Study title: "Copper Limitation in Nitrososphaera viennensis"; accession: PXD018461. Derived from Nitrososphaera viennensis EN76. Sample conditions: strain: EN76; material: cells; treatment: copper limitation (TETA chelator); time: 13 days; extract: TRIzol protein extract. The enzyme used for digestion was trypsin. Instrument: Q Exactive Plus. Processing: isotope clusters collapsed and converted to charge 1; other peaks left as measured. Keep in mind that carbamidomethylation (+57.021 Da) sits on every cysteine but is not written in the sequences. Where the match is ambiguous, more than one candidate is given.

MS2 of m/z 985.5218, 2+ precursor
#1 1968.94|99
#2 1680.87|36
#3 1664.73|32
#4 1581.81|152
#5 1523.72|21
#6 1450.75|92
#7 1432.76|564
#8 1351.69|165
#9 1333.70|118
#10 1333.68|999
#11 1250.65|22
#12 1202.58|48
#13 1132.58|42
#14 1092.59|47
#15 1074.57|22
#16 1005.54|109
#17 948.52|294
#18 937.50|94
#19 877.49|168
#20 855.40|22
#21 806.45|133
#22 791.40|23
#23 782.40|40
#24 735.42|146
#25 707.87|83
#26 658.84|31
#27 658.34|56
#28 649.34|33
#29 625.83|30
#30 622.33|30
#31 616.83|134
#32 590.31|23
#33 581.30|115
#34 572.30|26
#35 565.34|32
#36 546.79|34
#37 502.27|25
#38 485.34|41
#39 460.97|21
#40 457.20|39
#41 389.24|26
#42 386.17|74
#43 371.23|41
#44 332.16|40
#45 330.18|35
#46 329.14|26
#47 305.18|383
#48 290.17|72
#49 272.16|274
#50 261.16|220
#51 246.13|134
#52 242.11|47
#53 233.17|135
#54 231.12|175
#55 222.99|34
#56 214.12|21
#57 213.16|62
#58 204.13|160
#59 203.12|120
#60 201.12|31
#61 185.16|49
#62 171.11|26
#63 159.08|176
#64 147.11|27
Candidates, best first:
1. TGLVHNLAAAGSSATVMVLGT	99%
Calculated monoisotopic mass: 1969.0303 Da
Precursor mass error: -0.6 ppm
Bond coverage: 16 of 20
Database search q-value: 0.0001
From protein: Acetoacetyl-CoA thiolase or ketoacyl-CoA thiolase (NVIE_004940, A0A060HD78)
Organism: Nitrososphaera viennensis
Observed mass: 1969.029 Da
Assignments:
#1 1968.94|99 (?)
#2 1680.87|36 (b18)
#3 1664.73|32 (?)
#4 1581.81|152 (b17)
#5 1523.72|21 (?)
#6 1450.75|92 (b16)
#7 1432.76|564 (b16-H2O)
#8 1351.69|165 (b15)
#9 1333.70|118 (?)
#10 1333.68|999 (b15-H2O)
#11 1250.65|22 (b14)
#12 1202.58|48 (?)
#13 1132.58|42 (?)
#14 1092.59|47 (b12)
#15 1074.57|22 (b12-H2O)
#16 1005.54|109 (b11)
#17 948.52|294 (b10)
#18 937.50|94 (?)
#19 877.49|168 (b9)
#20 855.40|22 (?)
#21 806.45|133 (b8)
#22 791.40|23 (b17²⁺)
#23 782.40|40 (b17-H2O²⁺)
#24 735.42|146 (b7)
#25 707.87|83 (?)
#26 658.84|31 (?)
#27 658.34|56 (?)
#28 649.34|33 (?)
#29 625.83|30 (b14²⁺)
#30 622.33|30 (b6)
#31 616.83|134 (b14-H2O²⁺)
#32 590.31|23 (b13²⁺)
#33 581.30|115 (b13-H2O²⁺)
#34 572.30|26 (?)
#35 565.34|32 (?)
#36 546.79|34 (b12²⁺)
#37 502.27|25 (y5-H2O)
#38 485.34|41 (?)
#39 460.97|21 (?)
#40 457.20|39 (?)
#41 389.24|26 (y4)
#42 386.17|74 (?)
#43 371.23|41 (b4)
#44 332.16|40 (TVM internal)
#45 330.18|35 (VMV internal)
#46 329.14|26 (?)
#47 305.18|383 (?)
#48 290.17|72 (y3)
#49 272.16|274 (b3)
#50 261.16|220 (?)
#51 246.13|134 (?)
#52 242.11|47 (?)
#53 233.17|135 (?)
#54 231.12|175 (VM internal)
#55 222.99|34 (?)
#56 214.12|21 (AAA internal)
#57 213.16|62 (LV internal)
#58 204.13|160 (?)
#59 203.12|120 (VM-CO internal)
#60 201.12|31 (TV internal)
#61 185.16|49 (LV-CO internal)
#62 171.11|26 (GL internal)
#63 159.08|176 (b2)
#64 147.11|27 (?)